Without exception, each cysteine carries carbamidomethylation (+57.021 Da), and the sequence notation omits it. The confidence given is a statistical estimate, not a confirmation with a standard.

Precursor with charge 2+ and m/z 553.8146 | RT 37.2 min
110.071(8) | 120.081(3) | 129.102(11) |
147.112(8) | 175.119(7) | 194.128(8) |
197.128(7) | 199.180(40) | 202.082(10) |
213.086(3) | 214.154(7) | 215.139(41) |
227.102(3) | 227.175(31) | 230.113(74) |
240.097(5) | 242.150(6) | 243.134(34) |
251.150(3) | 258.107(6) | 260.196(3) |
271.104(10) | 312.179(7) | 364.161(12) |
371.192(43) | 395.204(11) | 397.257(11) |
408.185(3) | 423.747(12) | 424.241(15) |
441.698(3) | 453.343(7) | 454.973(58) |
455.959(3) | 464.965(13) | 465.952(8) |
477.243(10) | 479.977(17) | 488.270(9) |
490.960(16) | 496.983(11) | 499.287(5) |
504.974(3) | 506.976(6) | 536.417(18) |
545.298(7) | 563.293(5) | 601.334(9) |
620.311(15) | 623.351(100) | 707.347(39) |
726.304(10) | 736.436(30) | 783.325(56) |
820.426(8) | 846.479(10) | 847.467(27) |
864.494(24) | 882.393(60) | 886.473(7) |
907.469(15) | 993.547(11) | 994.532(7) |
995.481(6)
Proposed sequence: LEQLPEHIK
Match confidence: near certain
Elemental formula: C50H83N13O15 | Precursor error: +1.3 ppm | Matched intensity: 39% | Bond coverage: 6 of 8 | From protein: Small ribosomal subunit protein uS10m (MRPS10, P82664) | Protein positions: 177-185
Ions assigned: 623.351 -> y5; 371.192 -> b3; 215.139 -> a2; 243.134 -> b2; 736.436 -> y6; 847.467 -> y7-NH3; 864.494 -> y7; 424.241 -> y7-NH3++; 364.161 -> PEH internal; 423.747 -> y7-H2O++; 397.257 -> y3; 129.102 -> y1-H2O; 477.243 -> LPEH internal; 846.479 -> y7-H2O; 488.270 -> y8-H2O++; 147.112 -> y1; 110.071 -> Imm-H; 312.179 -> y5++; 545.298 -> precursor-NH3++; 260.196 -> y2

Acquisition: Species of origin: Homo sapiens. Fragmentation: HCD.